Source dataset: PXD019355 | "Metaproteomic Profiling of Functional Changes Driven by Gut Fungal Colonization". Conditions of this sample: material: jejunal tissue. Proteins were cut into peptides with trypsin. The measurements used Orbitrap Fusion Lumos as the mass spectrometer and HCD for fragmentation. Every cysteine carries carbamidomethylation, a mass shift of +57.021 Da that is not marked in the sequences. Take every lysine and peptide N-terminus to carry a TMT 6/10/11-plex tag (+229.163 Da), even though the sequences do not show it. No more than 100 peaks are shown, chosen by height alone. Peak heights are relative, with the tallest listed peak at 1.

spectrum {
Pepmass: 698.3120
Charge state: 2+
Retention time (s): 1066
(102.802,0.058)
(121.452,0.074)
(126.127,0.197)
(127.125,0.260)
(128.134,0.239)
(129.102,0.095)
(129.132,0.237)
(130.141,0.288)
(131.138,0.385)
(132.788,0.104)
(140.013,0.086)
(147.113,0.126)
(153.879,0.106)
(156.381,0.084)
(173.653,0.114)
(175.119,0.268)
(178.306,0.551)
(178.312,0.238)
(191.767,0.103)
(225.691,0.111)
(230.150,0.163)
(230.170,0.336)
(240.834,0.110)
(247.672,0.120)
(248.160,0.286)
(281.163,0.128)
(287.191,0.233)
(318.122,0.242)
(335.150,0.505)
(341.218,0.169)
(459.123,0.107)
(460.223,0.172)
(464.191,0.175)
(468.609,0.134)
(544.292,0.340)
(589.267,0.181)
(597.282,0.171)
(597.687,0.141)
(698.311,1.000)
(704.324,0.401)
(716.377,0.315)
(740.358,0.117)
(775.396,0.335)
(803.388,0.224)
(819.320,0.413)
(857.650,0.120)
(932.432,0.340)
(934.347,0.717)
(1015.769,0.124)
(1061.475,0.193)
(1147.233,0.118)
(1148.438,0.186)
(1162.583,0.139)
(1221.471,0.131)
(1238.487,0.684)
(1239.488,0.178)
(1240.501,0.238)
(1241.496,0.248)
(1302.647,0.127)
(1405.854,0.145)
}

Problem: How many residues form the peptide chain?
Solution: It has 9 residues.

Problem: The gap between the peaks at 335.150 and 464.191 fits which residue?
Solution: A residue mass of 129.043, that of glutamate (E), matches the observed gap of 129.041.

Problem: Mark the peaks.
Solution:
precursor++: 698.311
y2: 335.150
b4: 704.324
reporter ion: 131.138
b3: 544.292
b6: 932.432
tag ion: 230.170
a5: 775.396
reporter ion: 130.141
y1: 175.119
reporter ion: 127.125
y2-NH3: 318.122
reporter ion: 128.134
reporter ion: 129.132
b1: 287.191
b5: 803.388
reporter ion: 126.127
b7: 1061.475
y3: 464.191

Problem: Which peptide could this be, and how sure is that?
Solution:
#1 GQECVEECR, high, 99%

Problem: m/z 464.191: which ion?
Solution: m/z 464.191 is due to y3, that is, the last 3 residues (ECR), charge 1+.

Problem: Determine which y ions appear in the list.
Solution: y1, y2 and y3.

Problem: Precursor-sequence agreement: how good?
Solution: By calculation the m/z is 698.3133, which means an error of -1.9 ppm.

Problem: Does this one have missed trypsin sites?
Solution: Missed sites: 0.